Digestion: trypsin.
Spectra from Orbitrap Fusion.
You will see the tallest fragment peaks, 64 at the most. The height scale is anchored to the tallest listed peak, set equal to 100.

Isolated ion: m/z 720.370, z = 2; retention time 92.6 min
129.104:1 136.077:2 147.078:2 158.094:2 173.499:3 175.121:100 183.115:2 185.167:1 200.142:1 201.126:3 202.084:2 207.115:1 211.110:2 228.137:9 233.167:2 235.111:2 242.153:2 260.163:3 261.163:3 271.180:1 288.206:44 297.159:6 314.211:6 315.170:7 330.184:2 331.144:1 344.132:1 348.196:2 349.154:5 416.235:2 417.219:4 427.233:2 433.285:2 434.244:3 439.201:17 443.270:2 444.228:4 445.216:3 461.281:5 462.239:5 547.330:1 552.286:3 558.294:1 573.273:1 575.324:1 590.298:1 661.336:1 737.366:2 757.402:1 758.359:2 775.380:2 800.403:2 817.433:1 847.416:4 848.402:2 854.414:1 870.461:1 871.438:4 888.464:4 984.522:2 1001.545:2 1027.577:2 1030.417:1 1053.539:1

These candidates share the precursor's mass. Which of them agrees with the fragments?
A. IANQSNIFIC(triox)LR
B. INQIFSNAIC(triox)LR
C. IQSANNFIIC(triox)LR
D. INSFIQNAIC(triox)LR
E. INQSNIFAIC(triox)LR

Which one? D, INSFIQNAIC(triox)LR. Ion types: b and y; matched: 7 for A, 9 for B, 8 for C, 12 for D and 8 for E.

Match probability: 90%
Peak labels:
y1 175.121
y2 288.206
y3 439.201
y4 552.286
y6 737.366
b2 228.137
b3 315.170
b4 462.239
b5 575.324
b7 817.433
b8 888.464
b9 1001.545
y1-NH3 158.094
y2-NH3 271.180
y7-NH3 848.402
b2-NH3 211.110
b3-H2O 297.159
b4-H2O 444.228
b4-NH3 445.216
b5-NH3 558.294
b7-NH3 800.403
b8-H2O 870.461
b8-NH3 871.438
b9-NH3 984.522
a2 200.142
a4 434.244
a5 547.330
int NS 202.084
int SF-CO 207.115
int FI-CO 233.167
int SF 235.111
int IQ 242.153
int FI 261.163
int SFI-H2O 330.184
int NSF-H2O 331.144
int SFI 348.196
int NSF 349.154
int IQNA 427.233